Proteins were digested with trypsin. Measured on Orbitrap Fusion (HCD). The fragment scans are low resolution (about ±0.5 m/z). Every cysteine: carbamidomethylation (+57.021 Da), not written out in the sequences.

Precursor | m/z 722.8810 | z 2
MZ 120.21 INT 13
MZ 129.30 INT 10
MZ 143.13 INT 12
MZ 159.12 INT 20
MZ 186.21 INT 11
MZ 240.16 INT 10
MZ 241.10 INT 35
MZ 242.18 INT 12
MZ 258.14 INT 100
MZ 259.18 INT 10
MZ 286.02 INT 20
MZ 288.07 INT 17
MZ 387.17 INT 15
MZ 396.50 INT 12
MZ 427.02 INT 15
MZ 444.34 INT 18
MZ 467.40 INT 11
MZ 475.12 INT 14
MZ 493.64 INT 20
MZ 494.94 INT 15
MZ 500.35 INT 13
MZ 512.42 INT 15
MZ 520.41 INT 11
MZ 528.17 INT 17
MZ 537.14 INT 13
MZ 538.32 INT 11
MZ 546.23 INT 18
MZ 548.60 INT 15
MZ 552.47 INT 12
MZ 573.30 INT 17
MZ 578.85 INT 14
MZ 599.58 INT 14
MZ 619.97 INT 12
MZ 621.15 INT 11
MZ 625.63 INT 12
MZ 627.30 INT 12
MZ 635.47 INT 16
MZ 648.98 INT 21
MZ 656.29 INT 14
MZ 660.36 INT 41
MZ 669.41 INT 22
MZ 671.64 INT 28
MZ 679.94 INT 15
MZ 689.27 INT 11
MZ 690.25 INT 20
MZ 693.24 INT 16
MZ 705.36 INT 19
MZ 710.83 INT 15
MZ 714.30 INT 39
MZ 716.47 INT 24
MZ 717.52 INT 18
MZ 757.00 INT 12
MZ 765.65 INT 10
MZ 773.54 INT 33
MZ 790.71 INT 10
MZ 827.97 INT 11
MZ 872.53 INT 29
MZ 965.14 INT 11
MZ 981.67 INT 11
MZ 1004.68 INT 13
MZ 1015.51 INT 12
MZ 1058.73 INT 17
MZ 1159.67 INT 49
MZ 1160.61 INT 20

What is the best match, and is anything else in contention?
1) WVTGEVINASGGVR (99%)

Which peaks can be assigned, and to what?
258.14	a(2)
286.02	b(2)
387.17	b(3)
444.34	b(4)
475.12	y(5)
546.23	y(6)
573.30	b(5)
660.36	y(7)
714.30	prec-H2O(2+)
773.54	y(8)
872.53	y(9)
1058.73	y(11)
1159.67	y(12)
1160.61	y(12) iso1

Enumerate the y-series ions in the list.
y5, y6, y7, y8, y9, y11 and y12.

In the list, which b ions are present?
b2, b3, b4 and b5.

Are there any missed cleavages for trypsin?
No site was missed.